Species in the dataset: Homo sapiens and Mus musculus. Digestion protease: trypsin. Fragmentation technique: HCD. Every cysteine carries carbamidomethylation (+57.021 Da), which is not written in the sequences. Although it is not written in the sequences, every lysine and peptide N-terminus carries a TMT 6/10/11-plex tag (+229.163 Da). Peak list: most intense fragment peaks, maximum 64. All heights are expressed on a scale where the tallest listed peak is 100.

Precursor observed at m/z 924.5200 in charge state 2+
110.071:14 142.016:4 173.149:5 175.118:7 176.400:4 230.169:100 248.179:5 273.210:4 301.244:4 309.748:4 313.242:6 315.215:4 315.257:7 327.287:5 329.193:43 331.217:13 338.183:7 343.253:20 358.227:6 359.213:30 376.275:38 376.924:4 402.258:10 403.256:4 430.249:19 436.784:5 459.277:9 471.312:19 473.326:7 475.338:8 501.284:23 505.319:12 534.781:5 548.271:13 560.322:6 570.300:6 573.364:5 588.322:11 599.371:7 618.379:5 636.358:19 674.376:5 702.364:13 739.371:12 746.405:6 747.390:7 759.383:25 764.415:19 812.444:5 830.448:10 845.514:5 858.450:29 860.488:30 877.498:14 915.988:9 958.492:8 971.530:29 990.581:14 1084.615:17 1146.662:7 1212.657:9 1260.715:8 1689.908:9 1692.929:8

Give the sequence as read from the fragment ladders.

Neutral mass 1847.025 Da (precursor m/z 924.5200, 2+).

Start at 19.018 (water plus a proton) and follow the y series from the C-terminus:
y1 376.275: +357.257 = K(+229.16)
y2 505.319: +129.044 = E
y3 636.358: +131.039 = M
y4 764.415: +128.057 = Q
y5 877.498: +113.083 = L/I
y6 990.581: +113.083 = L/I
y8 1146.662: +156.081 = a gap (could be G + V, in either order)
y9 1260.715: +114.053 = N
Remainder from the last y ion to MH+: 587.32 = a stretch that the mass alone does not identify

With a proton (1.007) as the starting point, the b ladder from the N-terminus reads:
b1 359.213: +358.206 = E with the terminal +229.16
b2 430.249: +71.036 = A
b3 501.284: +71.035 = A
b4 588.322: +87.038 = S
b5 702.364: +114.042 = N
b6 759.383: +57.019 = G
b7 858.450: +99.067 = V
b8 971.530: +113.080 = L/I
b9 1084.615: +113.085 = L/I

The peptide EAASNGVLIQMEK is the match, with a theoretical mass of 1847.023 Da. These steps cannot tell L from I.

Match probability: 99%
Explained peaks: 230.169 -> cleaved tag; 331.217 -> a1; 359.213 -> b1; 376.275 -> y1; 402.258 -> a2; 430.249 -> b2; 501.284 -> b3; 505.319 -> y2; 560.322 -> a4; 570.300 -> b4-H2O; 588.322 -> b4; 636.358 -> y3; 674.376 -> y10 2+; 702.364 -> b5; 746.405 -> y4-H2O; 747.390 -> y4-NH3; 759.383 -> b6; 764.415 -> y4; 858.450 -> b7; 877.498 -> y5; 971.530 -> b8; 990.581 -> y6; 1084.615 -> b9; 1146.662 -> y8; 1260.715 -> y9